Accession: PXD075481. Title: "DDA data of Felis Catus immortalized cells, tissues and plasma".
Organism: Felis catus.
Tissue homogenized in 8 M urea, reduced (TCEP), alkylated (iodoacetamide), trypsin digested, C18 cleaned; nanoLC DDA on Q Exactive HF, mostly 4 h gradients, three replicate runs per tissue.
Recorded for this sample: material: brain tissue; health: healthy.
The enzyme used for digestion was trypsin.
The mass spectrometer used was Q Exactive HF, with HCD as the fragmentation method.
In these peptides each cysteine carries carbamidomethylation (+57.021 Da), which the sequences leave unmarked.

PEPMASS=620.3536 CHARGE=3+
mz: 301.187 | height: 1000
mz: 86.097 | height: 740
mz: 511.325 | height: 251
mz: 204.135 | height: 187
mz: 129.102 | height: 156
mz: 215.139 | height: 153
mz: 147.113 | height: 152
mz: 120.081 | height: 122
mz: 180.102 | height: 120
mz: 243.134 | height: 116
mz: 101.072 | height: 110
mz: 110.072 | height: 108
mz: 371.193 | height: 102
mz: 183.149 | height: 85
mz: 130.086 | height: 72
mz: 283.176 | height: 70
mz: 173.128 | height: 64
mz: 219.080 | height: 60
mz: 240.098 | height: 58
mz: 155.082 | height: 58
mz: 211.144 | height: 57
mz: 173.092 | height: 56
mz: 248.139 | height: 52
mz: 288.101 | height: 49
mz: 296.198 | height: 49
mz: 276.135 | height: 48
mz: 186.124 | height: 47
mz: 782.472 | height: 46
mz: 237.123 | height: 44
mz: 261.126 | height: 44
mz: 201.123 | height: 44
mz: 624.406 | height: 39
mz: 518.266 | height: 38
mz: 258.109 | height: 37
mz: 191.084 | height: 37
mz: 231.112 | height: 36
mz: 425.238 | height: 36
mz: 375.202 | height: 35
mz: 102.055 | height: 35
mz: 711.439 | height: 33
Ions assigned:
147.113  y1
204.135  y2
301.187  y3
511.325  y5
624.406  y6
711.439  y7
782.472  y8
243.134  b2
371.193  b3
518.266  b4
129.102  y1-H2O
130.086  y1-NH3
186.124  y2-H2O
283.176  y3-H2O
215.139  a2
155.082  internal-PG
173.128  internal-SI-CO
183.149  internal-IP-CO
191.084  internal-M[+15.9949]A-CO
201.123  internal-SI
211.144  internal-IP
219.080  internal-M[+15.9949]A
240.098  internal-EQ-H2O
248.139  internal-QF-CO
258.109  internal-EQ
261.126  internal-LM[+15.9949]
276.135  internal-QF
375.202  internal-QFV
86.097  immonium L/I
101.072  immonium Q
102.055  immonium E
120.081  immonium F
Proposed sequence: LEQFVSILM[+15.9949]ASIPLPGK
Est. probability: 0.99
Elemental formula: C86H143N19O24S
Intensity explained: 89%
Backbone bonds with an ion: 10 of 16
Measured neutral mass: 1858.039 Da